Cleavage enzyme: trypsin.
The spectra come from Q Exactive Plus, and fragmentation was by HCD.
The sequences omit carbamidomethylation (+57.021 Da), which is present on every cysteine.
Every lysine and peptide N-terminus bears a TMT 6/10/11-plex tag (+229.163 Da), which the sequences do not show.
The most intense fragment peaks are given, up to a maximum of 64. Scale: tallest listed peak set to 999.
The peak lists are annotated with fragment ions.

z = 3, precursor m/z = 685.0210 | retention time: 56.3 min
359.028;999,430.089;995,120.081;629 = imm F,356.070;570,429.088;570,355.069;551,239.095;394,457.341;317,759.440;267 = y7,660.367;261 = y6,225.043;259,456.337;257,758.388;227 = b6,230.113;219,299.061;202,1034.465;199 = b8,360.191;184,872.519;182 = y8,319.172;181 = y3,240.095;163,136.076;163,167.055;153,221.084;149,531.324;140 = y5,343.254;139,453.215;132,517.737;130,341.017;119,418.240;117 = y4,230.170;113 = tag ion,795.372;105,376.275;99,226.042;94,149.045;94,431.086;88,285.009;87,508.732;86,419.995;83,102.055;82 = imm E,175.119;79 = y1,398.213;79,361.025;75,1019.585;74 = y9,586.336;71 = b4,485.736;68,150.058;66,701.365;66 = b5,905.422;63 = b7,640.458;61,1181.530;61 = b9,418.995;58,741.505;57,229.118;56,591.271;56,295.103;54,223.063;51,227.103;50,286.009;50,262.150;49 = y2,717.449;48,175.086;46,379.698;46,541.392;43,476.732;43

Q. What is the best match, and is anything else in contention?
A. ALGDDGM[Oxidation]EFLVELVGSR
Assignment confidence: very strong

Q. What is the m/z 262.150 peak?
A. What appears at m/z 262.150 is y2, namely the last 2 residues (SR), charge 1+.